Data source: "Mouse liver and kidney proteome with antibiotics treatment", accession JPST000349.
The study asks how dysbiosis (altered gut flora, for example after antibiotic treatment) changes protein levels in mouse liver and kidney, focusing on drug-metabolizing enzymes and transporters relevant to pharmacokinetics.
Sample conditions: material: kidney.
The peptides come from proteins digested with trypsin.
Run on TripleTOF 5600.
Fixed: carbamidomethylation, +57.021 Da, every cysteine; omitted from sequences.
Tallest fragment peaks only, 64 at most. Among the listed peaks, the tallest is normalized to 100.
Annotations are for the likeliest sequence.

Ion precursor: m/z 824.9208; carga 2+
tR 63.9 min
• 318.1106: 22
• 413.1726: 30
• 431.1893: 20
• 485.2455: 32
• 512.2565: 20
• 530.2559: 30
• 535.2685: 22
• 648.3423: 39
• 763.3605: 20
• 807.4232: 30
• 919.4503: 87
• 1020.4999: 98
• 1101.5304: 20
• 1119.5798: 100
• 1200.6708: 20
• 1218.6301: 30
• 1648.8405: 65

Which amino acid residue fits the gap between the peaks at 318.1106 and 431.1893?
Spacing 113.0787 -> leucine or isoleucine (L/I), residue mass 113.0841.

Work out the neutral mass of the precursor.
1647.827 Da, the result of (m/z minus 1.00728) times 2.

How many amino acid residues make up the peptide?
15 residues.

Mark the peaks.
mz,ion
535.27,y4
648.34,y5 +L
763.36,y6 +D
919.45,y8 +GV
1020.50,y9 +T
1119.58,y10 +V
1218.63,y11 +V
318.11,b3 +EGM
431.19,b4 +L
530.26,b5 +V
413.17,b4-18
512.26,b5-18

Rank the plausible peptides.
EGMLVVTGVDLLCSR, probability 99%

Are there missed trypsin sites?
None were missed.

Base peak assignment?
m/z 1119.5798 = y10; the last 10 residues (VTGVDLLCSR), charge 1+.

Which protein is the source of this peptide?
Protein-glutamine gamma-glutamyltransferase K (Tgm1, Q9JLF6), residues 106 to 120.

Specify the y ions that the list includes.
y4, y5, y6, y8, y9, y10 and y11.